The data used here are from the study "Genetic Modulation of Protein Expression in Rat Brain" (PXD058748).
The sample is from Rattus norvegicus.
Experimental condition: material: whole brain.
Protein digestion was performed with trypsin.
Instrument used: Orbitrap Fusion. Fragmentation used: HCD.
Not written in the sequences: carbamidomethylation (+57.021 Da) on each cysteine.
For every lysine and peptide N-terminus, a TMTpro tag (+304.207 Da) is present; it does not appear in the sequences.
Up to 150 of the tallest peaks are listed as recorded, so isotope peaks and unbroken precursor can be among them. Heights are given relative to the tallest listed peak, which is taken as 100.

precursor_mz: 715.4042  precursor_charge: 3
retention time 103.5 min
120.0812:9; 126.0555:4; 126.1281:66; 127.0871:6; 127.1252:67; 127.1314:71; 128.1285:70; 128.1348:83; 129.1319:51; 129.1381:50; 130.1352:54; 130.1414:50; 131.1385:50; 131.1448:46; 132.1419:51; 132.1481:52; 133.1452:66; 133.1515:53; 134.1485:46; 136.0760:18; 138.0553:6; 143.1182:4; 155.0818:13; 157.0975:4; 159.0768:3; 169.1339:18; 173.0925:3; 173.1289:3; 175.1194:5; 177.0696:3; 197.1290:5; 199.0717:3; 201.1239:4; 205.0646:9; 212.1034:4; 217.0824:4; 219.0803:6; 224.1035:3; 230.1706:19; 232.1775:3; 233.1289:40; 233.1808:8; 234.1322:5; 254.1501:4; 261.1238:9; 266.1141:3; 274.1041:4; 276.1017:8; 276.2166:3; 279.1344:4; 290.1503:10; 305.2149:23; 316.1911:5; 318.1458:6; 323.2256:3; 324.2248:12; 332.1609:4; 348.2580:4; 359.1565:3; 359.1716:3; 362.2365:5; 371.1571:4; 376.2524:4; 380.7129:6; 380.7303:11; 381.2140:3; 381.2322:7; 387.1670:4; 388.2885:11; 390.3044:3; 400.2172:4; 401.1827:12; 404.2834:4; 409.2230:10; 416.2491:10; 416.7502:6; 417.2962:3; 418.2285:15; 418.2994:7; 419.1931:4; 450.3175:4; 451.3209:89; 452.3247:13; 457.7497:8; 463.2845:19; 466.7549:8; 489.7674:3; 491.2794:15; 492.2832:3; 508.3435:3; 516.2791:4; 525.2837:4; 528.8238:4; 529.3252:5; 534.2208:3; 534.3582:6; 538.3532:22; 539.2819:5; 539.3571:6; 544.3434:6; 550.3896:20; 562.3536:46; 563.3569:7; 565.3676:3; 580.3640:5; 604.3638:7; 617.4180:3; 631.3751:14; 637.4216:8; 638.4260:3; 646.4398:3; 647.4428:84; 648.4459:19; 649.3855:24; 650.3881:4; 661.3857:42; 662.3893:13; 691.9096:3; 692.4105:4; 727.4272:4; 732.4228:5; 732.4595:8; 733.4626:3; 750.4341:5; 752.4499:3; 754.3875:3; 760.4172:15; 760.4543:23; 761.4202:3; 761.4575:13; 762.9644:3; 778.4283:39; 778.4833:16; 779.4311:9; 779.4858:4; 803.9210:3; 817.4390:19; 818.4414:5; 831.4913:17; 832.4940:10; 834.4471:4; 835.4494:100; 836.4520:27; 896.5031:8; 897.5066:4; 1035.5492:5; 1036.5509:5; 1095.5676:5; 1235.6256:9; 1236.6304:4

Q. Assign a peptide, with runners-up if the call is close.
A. {"GTVSEGPYASLMPVK": "very strong, 99%"}

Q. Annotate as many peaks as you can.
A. 835.4494 b6; 451.3209 y1; 647.4428 y3; 128.1348 reporter ion; 127.1314 reporter ion; 128.1285 reporter ion; 127.1252 reporter ion; 126.1281 reporter ion; 133.1452 reporter ion; 130.1352 reporter ion; 133.1515 reporter ion; 132.1481 reporter ion; 129.1319 reporter ion; 132.1419 reporter ion; 129.1381 reporter ion; 130.1414 reporter ion; 131.1385 reporter ion; 562.3536 b3; 131.1448 reporter ion; 134.1485 reporter ion; 233.1289 int(PY-CO); 778.4283 b5; 836.4520 b6 M+1; 649.3855 b4; 305.2149 tag ion; 550.3896 y2; 648.4459 y3 M+1; 463.2845 b2; 817.4390 b6-H2O; 136.0760 imm(Y); 169.1339 int(PV-CO); 778.4833 y4; 760.4172 b5-H2O; 631.3751 b4-H2O; 452.3247 y1 M+1; 155.0818 int(GP); 324.2248 y3²⁺; 261.1238 int(PY); 779.4311 b5 M+1; 1235.6256 b10-H2O; 563.3569 b3 M+1; 127.0871 int(GP-CO); 534.3582 a3; 318.1458 int(GPY); 544.3434 b3-H2O; 362.2365 b1; 1095.5676 b8; 197.1290 int(PV); 750.4341 a5; 234.1322 int(PY-CO) M+1; 818.4414 b6-H2O M+1; 201.1239 int(TV); 371.1571 int(SEGP); 1236.6304 b10-H2O M+1; 650.3881 b4 M+1; 274.1041 int(SEG); 419.1931 int(PYAS); 217.0824 int(SE); 332.1609 int(PYA); 779.4858 y4 M+1; 199.0717 int(SE-H2O); 173.1289 int(TV-CO); 159.0768 int(AS); 761.4202 b5-H2O M+1

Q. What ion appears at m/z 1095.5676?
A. The identity of the m/z 1095.5676 peak is b8: the first 8 residues (GTVSEGPY), charge 1+.